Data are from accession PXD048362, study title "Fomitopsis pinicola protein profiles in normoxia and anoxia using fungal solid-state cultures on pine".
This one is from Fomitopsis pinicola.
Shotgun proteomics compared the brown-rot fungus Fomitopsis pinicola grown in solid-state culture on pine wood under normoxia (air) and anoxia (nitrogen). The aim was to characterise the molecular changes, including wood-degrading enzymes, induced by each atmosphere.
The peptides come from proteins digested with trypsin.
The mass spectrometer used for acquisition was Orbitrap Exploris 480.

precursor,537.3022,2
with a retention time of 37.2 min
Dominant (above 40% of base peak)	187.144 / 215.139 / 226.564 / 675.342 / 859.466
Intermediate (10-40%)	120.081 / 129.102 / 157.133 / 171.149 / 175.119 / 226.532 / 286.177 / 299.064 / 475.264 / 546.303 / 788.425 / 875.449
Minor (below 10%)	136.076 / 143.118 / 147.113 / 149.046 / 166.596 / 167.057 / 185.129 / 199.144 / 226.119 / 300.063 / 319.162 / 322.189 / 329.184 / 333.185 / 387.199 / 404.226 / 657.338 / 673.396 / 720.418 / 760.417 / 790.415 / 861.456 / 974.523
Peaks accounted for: 175.119 is y1 +R; 333.185 is y3 +SA; 404.226 is y4 +A; 475.264 is y5 +A; 546.303 is y6 +A; 675.342 is y7 +E; 788.425 is y8 +I; 859.466 is y9 +A; 215.139 is b2 +TL; 286.177 is b3 +A; 387.199 is y4-NH3; 657.338 is y7-H2O; 187.144 is a2; 157.133 is int(LA-CO); 185.129 is int(LA)
Candidates:
  TLAIEAAASAR 0.99
Modifications: none | Explained intensity: 64% | Bond coverage: 8 of 10 | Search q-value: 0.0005 | Observed mass: 1072.590 Da | Order not fixed by the main ion series: T1-L2, S9-A10
Further peaks fit a co-eluting peptide: VVDSLQLGDK/2 at m/z 537.30, with 147.113 is y1; 199.144 is b2; 319.162 is y3; 760.417 is y7; 875.449 is y8; 974.523 is y9